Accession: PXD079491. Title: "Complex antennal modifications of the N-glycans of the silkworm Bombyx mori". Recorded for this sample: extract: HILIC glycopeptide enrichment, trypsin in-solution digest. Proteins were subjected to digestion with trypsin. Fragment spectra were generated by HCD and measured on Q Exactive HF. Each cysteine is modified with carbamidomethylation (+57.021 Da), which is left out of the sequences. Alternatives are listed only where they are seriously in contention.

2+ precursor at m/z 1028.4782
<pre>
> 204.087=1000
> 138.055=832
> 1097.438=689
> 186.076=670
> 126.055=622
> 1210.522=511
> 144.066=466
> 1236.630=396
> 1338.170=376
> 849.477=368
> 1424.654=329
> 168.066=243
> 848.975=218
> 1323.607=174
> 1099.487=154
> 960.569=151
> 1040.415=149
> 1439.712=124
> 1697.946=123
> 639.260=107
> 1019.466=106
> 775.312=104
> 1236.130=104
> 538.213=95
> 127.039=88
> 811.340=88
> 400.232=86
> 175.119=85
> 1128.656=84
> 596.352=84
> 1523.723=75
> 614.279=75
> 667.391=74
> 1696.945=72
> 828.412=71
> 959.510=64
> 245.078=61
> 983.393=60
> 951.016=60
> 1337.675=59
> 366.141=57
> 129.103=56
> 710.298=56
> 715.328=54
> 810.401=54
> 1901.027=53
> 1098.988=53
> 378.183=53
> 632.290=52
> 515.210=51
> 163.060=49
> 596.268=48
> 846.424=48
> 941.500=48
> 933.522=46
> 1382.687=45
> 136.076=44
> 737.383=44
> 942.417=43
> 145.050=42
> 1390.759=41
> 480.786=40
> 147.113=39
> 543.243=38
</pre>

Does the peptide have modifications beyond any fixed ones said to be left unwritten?
Reportable modification: yes; deamidation on N4.

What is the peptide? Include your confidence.
ATSN[+0.9840]GTVTIIGGGDTATCCAK - fairly high, 90%

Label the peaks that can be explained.
y1-H2O = 129.103, y1 = 147.113, y3 = 378.183, b6-H2O = 515.210, y4 = 538.213, b7-H2O = 614.279, b7 = 632.290, y5 = 639.260, y6 = 710.298, b8-H2O = 715.328, y7 = 811.340, b9-H2O = 828.412, b9 = 846.424, b10-H2O = 941.500, b10 = 959.510, y9 = 983.393, precursor-H2O++ = 1019.466, y10 = 1040.415, y11 = 1097.438, y12 = 1210.522, y13 = 1323.607, y14 = 1424.654, y15 = 1523.723

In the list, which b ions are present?
b7, b9 and b10.

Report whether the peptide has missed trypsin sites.
No.

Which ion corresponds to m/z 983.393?
m/z 983.393 is y9: the last 9 residues (GDTATCCAK), charge 1+.

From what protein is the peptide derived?
Phosphoglycerate kinase (A0A8R2AUN3), residues 360 to 380 (other genes whose proteins hold it: 1).